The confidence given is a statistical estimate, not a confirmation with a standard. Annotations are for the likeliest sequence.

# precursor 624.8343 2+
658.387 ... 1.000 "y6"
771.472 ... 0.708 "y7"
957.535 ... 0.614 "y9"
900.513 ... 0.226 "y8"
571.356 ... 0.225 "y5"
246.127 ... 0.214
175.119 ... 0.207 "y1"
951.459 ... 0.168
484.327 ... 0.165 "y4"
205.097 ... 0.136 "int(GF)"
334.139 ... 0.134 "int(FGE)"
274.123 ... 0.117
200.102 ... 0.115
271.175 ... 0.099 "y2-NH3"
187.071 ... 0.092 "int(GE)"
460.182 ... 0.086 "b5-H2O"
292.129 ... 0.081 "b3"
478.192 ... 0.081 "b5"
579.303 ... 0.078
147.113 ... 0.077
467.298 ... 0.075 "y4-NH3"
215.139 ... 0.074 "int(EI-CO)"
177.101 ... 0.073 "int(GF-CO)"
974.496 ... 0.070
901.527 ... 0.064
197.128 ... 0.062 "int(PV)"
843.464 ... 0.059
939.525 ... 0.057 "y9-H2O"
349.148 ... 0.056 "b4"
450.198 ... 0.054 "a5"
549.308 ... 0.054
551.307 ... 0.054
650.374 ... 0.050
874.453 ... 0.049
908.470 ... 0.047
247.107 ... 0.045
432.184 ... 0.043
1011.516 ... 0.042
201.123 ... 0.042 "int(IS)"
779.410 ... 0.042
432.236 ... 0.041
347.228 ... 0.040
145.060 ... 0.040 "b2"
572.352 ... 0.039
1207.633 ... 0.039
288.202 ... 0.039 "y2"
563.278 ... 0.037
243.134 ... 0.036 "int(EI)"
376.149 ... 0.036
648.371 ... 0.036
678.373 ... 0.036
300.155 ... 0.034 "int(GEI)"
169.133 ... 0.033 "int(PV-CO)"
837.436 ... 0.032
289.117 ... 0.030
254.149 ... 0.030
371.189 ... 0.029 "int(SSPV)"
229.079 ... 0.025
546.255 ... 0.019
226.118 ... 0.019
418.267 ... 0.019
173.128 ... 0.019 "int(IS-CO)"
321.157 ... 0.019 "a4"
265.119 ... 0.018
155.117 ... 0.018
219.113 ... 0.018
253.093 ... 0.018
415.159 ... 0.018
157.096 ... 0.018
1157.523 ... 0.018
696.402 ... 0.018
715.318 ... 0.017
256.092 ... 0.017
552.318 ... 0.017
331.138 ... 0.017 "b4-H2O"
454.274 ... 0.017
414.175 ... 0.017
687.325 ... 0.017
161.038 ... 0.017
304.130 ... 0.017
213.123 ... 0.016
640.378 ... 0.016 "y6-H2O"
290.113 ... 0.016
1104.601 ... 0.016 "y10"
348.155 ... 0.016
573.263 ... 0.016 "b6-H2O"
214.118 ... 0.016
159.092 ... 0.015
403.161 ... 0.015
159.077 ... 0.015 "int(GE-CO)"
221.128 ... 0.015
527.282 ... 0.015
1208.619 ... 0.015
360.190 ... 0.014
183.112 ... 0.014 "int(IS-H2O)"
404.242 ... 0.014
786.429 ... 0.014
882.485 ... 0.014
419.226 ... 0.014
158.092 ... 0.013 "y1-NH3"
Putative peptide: SGFGEISSPVIR
Match probability: 99%
Not ruled out: n/a
PTMs: none | Chemical formula: C55H89N15O18 | Calculated mass: 1247.6510 Da | Backbone bonds with an ion: 9 of 11 | Source protein: Nuclear pore complex protein Nup107 (NUP107, P57740) | Precursor neutral mass: 1247.654 Da | Residues the ladder does not order: S1-G2, P9-V10

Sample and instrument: The sample is from Homo sapiens. The sample: material: primary meningeal cells; extract: tryptic digest, total proteome. Proteins were proteolysed with trypsin. Mass spectrometer used: Q Exactive HF.